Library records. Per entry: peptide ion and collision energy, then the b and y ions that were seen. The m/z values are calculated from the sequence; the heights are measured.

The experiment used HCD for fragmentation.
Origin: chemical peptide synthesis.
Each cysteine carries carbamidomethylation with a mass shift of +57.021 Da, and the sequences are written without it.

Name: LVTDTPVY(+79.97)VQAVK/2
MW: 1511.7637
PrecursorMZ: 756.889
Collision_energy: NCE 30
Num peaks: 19
147.113 5 y1+
213.160 36 b2+
246.181 3 y2+
314.207 7 b3+
317.218 4 y3+
429.234 5 b4+
443.725 1 y7++
445.277 7 y4+
492.252 55 y8++
530.282 8 b5+
542.776 17 y9++
544.345 7 y5+
650.813 1 y11++
787.375 12 y6+
886.443 7 y7+
983.496 100 y8+
1084.544 19 y9+
1199.571 14 y10+
1300.618 26 y11+

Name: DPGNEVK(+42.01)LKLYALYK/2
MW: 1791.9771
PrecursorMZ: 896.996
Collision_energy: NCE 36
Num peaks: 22
147.113 48 y1+
213.087 26 b2+
270.108 25 b3+
310.176 100 y2+
384.151 24 b4+
423.260 24 y3+
494.297 31 y4+
513.194 40 b5+
612.262 28 b6+
657.361 25 y5+
762.445 5 y12++
770.445 25 y6+
782.368 28 b7+
839.482 15 y14++
895.452 24 b8+
898.540 29 y7+
1011.624 24 y8+
1181.729 31 y9+
1280.798 18 y10+
1299.694 4 b11+
1370.731 3 b12+
1409.840 3 y11+

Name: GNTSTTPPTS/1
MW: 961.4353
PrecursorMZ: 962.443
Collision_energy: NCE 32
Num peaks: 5
207.098 2 y2+
273.119 2 b3+
304.150 11 y3+
401.203 100 y4+
502.251 3 y5+

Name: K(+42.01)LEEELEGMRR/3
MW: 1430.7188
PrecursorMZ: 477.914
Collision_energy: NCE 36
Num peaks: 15
175.119 23 y1+
260.145 19 y4++
284.197 8 b2+
324.666 3 y5++
381.208 23 y6++
413.239 4 b3+
445.729 21 y7++
510.251 36 y8++
519.282 10 y4+
574.772 100 y9++
631.314 93 y10++
648.325 6 y5+
761.409 4 y6+
890.451 2 y7+
1019.494 2 y8+